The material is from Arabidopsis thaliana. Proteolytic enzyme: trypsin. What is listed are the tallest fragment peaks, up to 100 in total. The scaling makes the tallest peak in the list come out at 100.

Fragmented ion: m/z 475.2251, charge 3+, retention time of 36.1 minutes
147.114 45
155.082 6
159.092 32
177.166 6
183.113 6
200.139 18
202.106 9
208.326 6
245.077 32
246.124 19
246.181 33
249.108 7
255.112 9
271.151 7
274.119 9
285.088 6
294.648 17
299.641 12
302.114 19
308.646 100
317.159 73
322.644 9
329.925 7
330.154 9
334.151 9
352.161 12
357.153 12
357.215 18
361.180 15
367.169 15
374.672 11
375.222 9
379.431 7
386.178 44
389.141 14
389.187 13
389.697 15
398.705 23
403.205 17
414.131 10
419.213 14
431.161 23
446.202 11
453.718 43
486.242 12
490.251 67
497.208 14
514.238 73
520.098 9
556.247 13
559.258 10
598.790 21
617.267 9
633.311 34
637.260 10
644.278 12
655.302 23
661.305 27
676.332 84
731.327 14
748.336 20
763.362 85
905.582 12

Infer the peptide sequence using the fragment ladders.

The precursor sits at m/z 475.2251 with charge 3+, so the neutral mass is 1422.653 Da.

Here is the y series, read from the C-terminus and starting from water plus a proton (19.018):
y1 147.114: +128.096 = K
y2 246.181: +99.067 = V
y3 375.222: +129.041 = E
y4 490.251: +115.029 = D
y5 676.332: +186.081 = W
y6 763.362: +87.030 = S
Beyond the last y ion, up to the whole peptide (MH+): 660.30 = an unresolved gap

b series, N-terminal residue first, counted from a proton (1.007):
b(n) 271.151: +270.144 = perhaps N + R (order unknown)
b(n) 386.178: +115.027 = D
b(n) 514.238: +128.060 = Q
b(n) 661.305: +147.067 = F
b(n) 748.336: +87.031 = S

Sequence with mass gaps: [270.144 Da]DQFSWDEVK.

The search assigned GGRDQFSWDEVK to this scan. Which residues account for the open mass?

270.144: GGR, 270.144 by calculation
Peptide mass: 1422.653 Da (calculated).

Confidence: secure
Peaks accounted for:
m/z 147.114: y(1)
m/z 159.092: imm(W)
m/z 245.077: int DE
m/z 246.124: int SW-CO
m/z 246.181: y(2)
m/z 249.108: b(5)-NH3²⁺
m/z 271.151: b(3)
m/z 274.119: int SW
m/z 302.114: int WD
m/z 322.644: b(6)-NH3²⁺
m/z 330.154: y(5)-NH3²⁺
m/z 357.215: y(3)-H2O
m/z 374.672: b(7)²⁺
m/z 375.222: y(3)
m/z 386.178: b(4)
m/z 486.242: a(5)
m/z 490.251: y(4)
m/z 497.208: b(5)-NH3
m/z 514.238: b(5)
m/z 633.311: a(6)
m/z 644.278: b(6)-NH3
m/z 661.305: b(6)
m/z 676.332: y(5)
m/z 748.336: b(7)
m/z 763.362: y(6)